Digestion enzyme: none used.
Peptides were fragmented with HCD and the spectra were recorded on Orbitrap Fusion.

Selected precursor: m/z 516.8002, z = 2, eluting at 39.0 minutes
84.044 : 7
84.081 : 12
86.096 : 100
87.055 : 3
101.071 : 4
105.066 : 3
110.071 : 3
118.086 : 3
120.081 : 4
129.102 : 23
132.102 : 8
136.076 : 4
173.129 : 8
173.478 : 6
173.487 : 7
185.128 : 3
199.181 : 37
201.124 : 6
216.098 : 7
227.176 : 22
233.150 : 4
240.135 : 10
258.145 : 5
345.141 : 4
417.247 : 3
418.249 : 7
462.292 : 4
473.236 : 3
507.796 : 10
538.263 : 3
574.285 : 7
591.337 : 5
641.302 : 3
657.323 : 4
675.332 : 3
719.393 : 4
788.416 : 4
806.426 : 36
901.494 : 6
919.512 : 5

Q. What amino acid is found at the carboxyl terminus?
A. Leucine or isoleucine, written L/I.

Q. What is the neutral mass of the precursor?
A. Using (m/z − 1.00728) × 2, the mass is 1031.586 Da.

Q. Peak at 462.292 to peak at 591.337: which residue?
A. Delta = 129.045; match: glutamate (E) (residue mass 129.043).

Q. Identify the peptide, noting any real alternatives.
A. ILSQEKTTL [99%]

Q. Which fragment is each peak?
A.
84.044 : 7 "imm. E-H2O"
84.081 : 12 "imm. K-NH3"
86.096 : 100 "imm. L/I"
87.055 : 3 "unassigned"
101.071 : 4 "imm. Q"
105.066 : 3 "unassigned"
110.071 : 3 "unassigned"
118.086 : 3 "unassigned"
120.081 : 4 "unassigned"
129.102 : 23 "unassigned"
132.102 : 8 "y1"
136.076 : 4 "unassigned"
173.129 : 8 "LS-CO internal"
173.478 : 6 "unassigned"
173.487 : 7 "unassigned"
185.128 : 3 "unassigned"
199.181 : 37 "a2"
201.124 : 6 "LS internal"
216.098 : 7 "SQ internal"
227.176 : 22 "b2"
233.150 : 4 "y2"
240.135 : 10 "EK-H2O internal"
258.145 : 5 "EK internal"
345.141 : 4 "SQE internal"
417.247 : 3 "unassigned"
418.249 : 7 "unassigned"
462.292 : 4 "y4"
473.236 : 3 "SQEK internal"
507.796 : 10 "precursor-H2O++"
538.263 : 3 "unassigned"
574.285 : 7 "unassigned"
591.337 : 5 "y5"
641.302 : 3 "unassigned"
657.323 : 4 "unassigned"
675.332 : 3 "unassigned"
719.393 : 4 "y6"
788.416 : 4 "y7-H2O"
806.426 : 36 "y7"
901.494 : 6 "b8"
919.512 : 5 "y8"